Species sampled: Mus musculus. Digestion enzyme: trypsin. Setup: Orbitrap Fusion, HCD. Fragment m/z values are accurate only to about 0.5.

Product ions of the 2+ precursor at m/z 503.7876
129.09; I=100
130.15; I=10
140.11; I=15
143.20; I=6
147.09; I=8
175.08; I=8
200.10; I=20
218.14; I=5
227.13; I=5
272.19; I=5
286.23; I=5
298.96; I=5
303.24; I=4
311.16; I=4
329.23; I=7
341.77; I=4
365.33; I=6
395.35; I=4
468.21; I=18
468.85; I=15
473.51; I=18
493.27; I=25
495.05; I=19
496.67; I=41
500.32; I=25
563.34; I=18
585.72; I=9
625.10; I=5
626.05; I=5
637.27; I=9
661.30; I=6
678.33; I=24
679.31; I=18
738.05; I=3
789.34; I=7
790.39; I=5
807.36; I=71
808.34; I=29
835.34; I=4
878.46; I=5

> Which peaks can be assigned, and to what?
129.09 -> y1-H2O | 147.09 -> y1 | 200.10 -> b2 | 286.23 -> y2-NH3 | 303.24 -> y2 | 311.16 -> b3-H2O | 329.23 -> b3 | 468.21 -> y7++ | 495.05 -> p-H2O++ | 563.34 -> y4 | 661.30 -> y5-NH3 | 678.33 -> y5 | 789.34 -> y6-H2O | 807.36 -> y6 | 808.34 -> y6 13C

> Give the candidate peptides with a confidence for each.
1) AKEDFLRK (prob. 99%)

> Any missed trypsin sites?
2, C-terminal to K2 and R7.

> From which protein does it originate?
cAMP-dependent protein kinase catalytic subunit beta (Prkacb, P68181), residues 23 to 30.

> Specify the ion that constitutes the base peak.
The ion y1-H2O gives the peak at m/z 129.09; it corresponds to the last residue (K), charge 1+ after loss of water.

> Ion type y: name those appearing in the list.
y1, y2, y4, y5, y6 and y7.